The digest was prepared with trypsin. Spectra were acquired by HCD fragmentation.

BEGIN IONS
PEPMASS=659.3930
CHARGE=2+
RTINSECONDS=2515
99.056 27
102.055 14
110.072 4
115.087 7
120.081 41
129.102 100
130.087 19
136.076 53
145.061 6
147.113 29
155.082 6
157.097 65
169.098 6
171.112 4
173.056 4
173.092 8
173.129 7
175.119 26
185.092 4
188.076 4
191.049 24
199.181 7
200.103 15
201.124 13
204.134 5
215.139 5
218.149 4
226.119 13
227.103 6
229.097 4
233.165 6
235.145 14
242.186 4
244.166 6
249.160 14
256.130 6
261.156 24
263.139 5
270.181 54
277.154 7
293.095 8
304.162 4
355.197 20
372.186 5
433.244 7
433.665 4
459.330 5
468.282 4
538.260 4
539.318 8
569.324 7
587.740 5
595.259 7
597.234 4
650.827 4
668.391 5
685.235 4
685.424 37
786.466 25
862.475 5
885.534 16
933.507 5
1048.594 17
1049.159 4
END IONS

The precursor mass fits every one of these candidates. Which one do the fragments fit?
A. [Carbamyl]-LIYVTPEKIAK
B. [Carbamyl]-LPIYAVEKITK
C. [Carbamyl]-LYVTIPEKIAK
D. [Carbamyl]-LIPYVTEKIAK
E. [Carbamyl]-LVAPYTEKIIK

The answer is A. Totals of matched b and y ions: 10 for A, 2 for B, 5 for C, 6 for D and 2 for E.

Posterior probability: 0.99
Identified fragments:
  147.113 y1
  218.149 y2
  459.330 y4
  685.424 y6
  786.466 y7
  885.534 y8
  1048.594 y9
  157.097 b1
  270.181 b2
  433.244 b3
  130.087 y1-NH3
  201.124 y2-NH3
  668.391 y6-NH3
  129.102 a1
  242.186 a2
  227.103 internal PE
  235.145 internal YV-CO
  249.160 internal IY-CO
  263.139 internal YV
  277.154 internal IY
  355.197 internal PEK
  468.282 internal PEKI
  539.318 internal PEKIA
  102.055 immonium E
  136.076 immonium Y